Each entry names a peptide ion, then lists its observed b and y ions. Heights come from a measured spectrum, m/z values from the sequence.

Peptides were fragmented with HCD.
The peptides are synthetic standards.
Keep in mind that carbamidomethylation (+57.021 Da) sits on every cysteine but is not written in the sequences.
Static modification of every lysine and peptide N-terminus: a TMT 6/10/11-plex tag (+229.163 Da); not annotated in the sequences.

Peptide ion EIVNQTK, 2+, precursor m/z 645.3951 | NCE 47
359.213/1.00 b1
360.216/0.18 y4²⁺
376.276/0.29 y1
472.297/0.40 b2
477.323/0.18 y2
571.365/0.18 b3
605.382/0.04 y3
685.408/0.15 b4
719.425/0.12 y4
813.467/0.05 b5
818.493/0.04 y5

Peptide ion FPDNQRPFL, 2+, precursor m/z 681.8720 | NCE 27
279.170/0.03 y2
376.223/0.26 y3
377.239/1.00 b1
493.756/0.10 y8²⁺
494.264/0.83 b6²⁺
532.324/0.01 y4
589.318/0.84 b3
616.325/0.15 b8²⁺
660.383/0.05 y5
703.361/0.06 b4
774.426/0.70 y6
831.420/0.05 b5
889.453/0.02 y7
986.505/0.66 y8
987.521/0.31 b6

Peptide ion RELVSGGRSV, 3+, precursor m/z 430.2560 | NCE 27
118.086/0.10 y1
193.639/0.11 b1²⁺
205.118/0.19 y2
238.135/0.02 y5²⁺
258.161/0.41 b2²⁺
281.651/0.16 y6²⁺
314.703/0.16 b3²⁺
331.185/0.03 y7²⁺
364.237/0.25 b4²⁺
407.753/0.12 b5²⁺
418.241/0.07 y4
436.264/0.06 b6²⁺
464.774/0.14 b7²⁺
475.262/0.38 y5
562.294/1.00 y6
661.363/0.15 y7
774.447/0.13 y8
903.489/0.02 y9

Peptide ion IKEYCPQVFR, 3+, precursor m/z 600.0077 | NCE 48
175.119/1.00 y1
322.187/0.15 y2
343.254/0.28 b1
350.760/0.19 b2²⁺
415.281/0.82 b3²⁺
421.256/0.10 y3
496.813/0.38 b4²⁺
549.314/0.05 y4
576.828/0.26 b5²⁺
646.367/0.20 y5
689.384/0.02 b7²⁺
700.512/0.02 b2
728.384/0.02 y9²⁺
806.398/0.06 y6
829.555/0.04 b3
969.461/0.10 y7
992.618/0.01 b4
1098.504/0.05 y8

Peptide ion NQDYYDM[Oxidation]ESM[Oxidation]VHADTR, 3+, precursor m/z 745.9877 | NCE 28
175.119/0.05 y1
276.167/1.00 y2
300.148/0.10 y5²⁺
344.213/0.03 b1
349.683/0.04 y6²⁺
391.194/0.08 y3
423.200/0.04 y7²⁺
462.231/0.13 y4
466.716/0.08 y8²⁺
587.299/0.14 b3
599.290/0.20 y5
604.755/0.12 y10²⁺
662.269/0.06 y11²⁺
698.358/0.10 y6
750.362/0.20 b4
825.332/0.04 y13²⁺
845.393/0.06 y7
887.866/0.13 b12²⁺
913.425/0.11 b5
923.385/0.04 b13²⁺
932.425/0.10 y8
980.898/0.52 b14²⁺
1028.452/0.17 b6

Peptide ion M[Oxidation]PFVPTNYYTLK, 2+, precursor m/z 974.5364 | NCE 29
376.276/0.37 y1
377.206/0.44 b1
474.258/0.02 b2
489.360/0.10 y2
590.407/0.14 y3
614.842/0.05 y8²⁺
621.327/0.09 b3
664.377/0.02 y9²⁺
720.395/0.30 b4
753.471/0.11 y4
786.437/0.09 y11²⁺
916.534/0.06 y5
1030.577/0.05 y6
1131.625/0.06 y7
1195.602/0.02 b8
1228.677/1.00 y8
1327.746/0.07 y9
1358.665/0.02 b9
1474.814/0.02 y10
1571.867/0.44 y11

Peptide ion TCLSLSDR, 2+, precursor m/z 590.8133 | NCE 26
175.119/1.00 y1
290.146/0.02 y2
331.218/0.10 b1
377.178/0.02 y3
490.262/0.02 y4
491.249/0.07 b2
577.294/0.06 y5
604.333/0.11 b3
691.365/0.13 b4
804.449/0.15 b5
850.409/0.10 y7
891.481/0.09 b6
1006.508/0.72 b7

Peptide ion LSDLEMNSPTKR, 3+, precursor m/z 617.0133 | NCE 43
175.119/0.46 y1
266.692/0.03 y2²⁺
343.254/0.24 b1
365.742/0.10 y4²⁺
409.258/0.05 y5²⁺
430.286/0.12 b2
531.800/0.17 y7²⁺
545.313/1.00 b3
652.863/0.13 y9²⁺
658.397/0.34 b4
730.477/0.11 y4
753.893/0.10 y11²⁺
787.440/0.50 b5
817.509/0.08 y5
837.960/0.06 b11²⁺
918.480/0.10 b6
931.552/0.08 y6
1032.523/0.04 b7
1062.593/0.06 y7
1191.635/0.03 y8

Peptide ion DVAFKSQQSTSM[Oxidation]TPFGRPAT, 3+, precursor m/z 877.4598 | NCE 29
288.155/0.33 y3
345.197/0.71 b1
373.203/0.05 y7²⁺
444.266/0.39 b2
501.278/0.13 y5
510.318/0.51 b5²⁺
515.303/0.30 b3
553.834/0.28 b6²⁺
617.863/0.64 b7²⁺
648.346/0.06 y6
662.371/0.17 b4
681.893/0.83 b8²⁺
725.409/0.53 b9²⁺
745.399/1.00 y7
775.933/0.34 b10²⁺
819.449/0.45 b11²⁺
846.447/0.37 y8
892.966/0.23 b12²⁺
943.490/0.30 b13²⁺
985.004/0.05 y16²⁺
1065.551/0.04 b15²⁺
1094.061/0.10 b16²⁺
1143.591/0.09 y19²⁺
1181.562/0.05 y11
1268.594/0.08 y12
1396.653/0.05 y13

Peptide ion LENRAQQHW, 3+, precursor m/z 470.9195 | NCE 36
205.097/0.21 y1
342.156/0.20 y2
343.254/0.26 b1
371.724/0.25 b4²⁺
407.243/0.14 b5²⁺
471.272/0.82 b6²⁺
472.297/0.38 b2
535.301/1.00 b7²⁺
586.340/0.09 b3
603.831/0.21 b8²⁺
669.310/0.02 y5
742.441/0.02 b4
813.478/0.03 b5
941.537/0.10 b6
1069.595/0.13 b7